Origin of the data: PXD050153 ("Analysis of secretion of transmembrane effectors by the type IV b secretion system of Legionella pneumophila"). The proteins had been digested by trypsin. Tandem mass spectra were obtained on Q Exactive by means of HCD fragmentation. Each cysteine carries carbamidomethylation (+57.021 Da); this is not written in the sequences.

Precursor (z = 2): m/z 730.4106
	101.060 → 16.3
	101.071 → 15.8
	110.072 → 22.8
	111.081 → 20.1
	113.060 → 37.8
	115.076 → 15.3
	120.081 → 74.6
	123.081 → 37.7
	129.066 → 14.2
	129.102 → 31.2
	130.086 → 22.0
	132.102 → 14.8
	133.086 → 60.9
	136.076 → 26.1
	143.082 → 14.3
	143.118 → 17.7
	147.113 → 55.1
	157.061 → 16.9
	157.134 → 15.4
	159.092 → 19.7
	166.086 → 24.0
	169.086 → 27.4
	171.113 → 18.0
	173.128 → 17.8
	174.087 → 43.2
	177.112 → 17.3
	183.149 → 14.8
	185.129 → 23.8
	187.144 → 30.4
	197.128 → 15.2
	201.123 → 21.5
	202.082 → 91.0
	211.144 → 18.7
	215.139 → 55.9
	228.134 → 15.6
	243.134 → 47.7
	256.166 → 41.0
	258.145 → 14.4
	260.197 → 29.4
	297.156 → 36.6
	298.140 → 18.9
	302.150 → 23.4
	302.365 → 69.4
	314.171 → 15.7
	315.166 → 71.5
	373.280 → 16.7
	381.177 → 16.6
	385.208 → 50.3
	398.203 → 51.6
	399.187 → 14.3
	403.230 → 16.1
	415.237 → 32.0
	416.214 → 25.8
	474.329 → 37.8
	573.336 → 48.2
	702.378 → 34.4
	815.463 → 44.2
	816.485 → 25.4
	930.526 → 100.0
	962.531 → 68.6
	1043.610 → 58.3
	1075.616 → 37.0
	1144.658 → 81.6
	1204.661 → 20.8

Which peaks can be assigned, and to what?
147.11,y1
403.23,y3
573.34,y5
702.38,y6
815.46,y7
962.53,y8
1075.62,y9
1204.66,y10
143.08,b2
256.17,b3
385.21,b4
129.10,y1-H2O
130.09,y1-NH3
258.15,y2-NH3
314.17,int(AIE)
101.07,immonium Q
120.08,immonium F

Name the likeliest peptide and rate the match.
AAIEIFLEGLQQK
Confidence: high, 85%
Could also be: AAIELFLEGLQQK (very low, 10%)
The I/L forms fit the peaks equally well.

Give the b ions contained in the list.
b2, b3 and b4.

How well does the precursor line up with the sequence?
Calculated m/z: 730.4114; error: -1.1 ppm.

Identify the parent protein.
SDR family NAD(P)-dependent oxidoreductase (JBK99_00700, A0AAN5T8V9), residues 166 to 178 (not unique: other genes encoding it, 5).

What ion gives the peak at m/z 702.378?
Ion y6 is the peak at m/z 702.378: the last 6 residues (EGLQQK), charge 1+.